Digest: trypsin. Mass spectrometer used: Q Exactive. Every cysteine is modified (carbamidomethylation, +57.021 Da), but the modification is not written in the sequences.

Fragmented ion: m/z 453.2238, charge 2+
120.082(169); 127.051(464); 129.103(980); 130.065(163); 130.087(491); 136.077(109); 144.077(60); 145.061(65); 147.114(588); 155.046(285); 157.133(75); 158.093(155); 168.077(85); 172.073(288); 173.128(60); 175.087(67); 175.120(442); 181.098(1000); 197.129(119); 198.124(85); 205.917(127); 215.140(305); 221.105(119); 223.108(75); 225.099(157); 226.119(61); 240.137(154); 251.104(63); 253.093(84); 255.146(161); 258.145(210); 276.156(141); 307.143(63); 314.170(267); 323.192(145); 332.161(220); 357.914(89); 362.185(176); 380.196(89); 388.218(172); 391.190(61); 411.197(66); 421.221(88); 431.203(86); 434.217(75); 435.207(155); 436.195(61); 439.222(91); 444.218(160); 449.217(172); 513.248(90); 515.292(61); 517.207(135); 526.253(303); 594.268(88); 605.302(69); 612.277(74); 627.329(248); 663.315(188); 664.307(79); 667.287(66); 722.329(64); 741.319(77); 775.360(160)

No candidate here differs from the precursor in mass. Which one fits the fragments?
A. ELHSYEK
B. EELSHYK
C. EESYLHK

ELHSYEK, labeled A.

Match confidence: 0.99
Peak annotations: y1-H2O+ at 129.10 | y1-NH3+ at 130.09 | Imm-Y at 136.08 | y1+ at 147.11 | a2+ at 215.14 | y2-H2O+ at 258.15 | y2+ at 276.16 | y5++ at 332.16 | b3-H2O+ at 362.19 | b3+ at 380.20 | y3+ at 439.22 | parent-H2O++ at 444.22 | b4-H2O+ at 449.22 | int HSYE at 517.21 | y4+ at 526.25 | b5-H2O+ at 612.28 | y5+ at 663.32 | b6-H2O+ at 741.32